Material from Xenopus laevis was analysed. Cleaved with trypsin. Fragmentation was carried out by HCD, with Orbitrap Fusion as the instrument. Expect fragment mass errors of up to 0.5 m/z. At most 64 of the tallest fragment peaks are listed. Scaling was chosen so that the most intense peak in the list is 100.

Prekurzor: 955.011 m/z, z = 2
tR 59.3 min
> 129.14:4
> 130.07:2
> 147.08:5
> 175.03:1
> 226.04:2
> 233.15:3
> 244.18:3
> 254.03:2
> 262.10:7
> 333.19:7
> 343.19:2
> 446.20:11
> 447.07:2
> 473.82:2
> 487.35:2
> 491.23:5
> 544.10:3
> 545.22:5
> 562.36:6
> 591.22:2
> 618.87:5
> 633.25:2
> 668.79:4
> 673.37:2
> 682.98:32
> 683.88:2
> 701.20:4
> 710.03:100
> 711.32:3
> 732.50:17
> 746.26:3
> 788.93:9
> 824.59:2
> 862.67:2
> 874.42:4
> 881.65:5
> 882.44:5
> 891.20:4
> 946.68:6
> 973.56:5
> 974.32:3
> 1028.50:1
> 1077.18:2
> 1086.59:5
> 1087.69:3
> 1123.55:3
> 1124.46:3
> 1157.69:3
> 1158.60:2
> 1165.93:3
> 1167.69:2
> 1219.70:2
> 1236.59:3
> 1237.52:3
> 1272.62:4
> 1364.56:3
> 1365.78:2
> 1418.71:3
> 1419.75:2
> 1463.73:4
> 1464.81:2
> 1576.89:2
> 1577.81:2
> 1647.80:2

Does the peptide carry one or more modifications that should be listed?
No.

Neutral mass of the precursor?
Taking the proton mass 1.00728 off the m/z and then multiplying by 2 gives 1908.007 Da.

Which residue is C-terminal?
K (lysine).

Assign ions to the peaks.
147.08 [y1 +K], 262.10 [y2 +D], 333.19 [y3 +A], 446.20 [y4 +L], 545.22 [y5 +V], 673.37 [y6 +Q], 1418.71 [y12], 710.03 [y12²⁺], 881.65 [y15²⁺ +IDD], 491.23 [b4], 1123.55 [b9], 1236.59 [b10 +I], 1364.56 [b11 +Q], 682.98 [b11²⁺], 1463.73 [b12 +V], 732.50 [b12²⁺], 1576.89 [b13 +L], 788.93 [b13²⁺], 1647.80 [b14 +A], 129.14 [y1-H2O], 233.15 [a2], 447.07 [y4 13C], 1237.52 [b10 13C], 1419.75 [y12 13C], 1464.81 [b12 13C], 1577.81 [b13 13C]

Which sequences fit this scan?
FIDDPRHIEIQVLADK
Est. probability: 0.99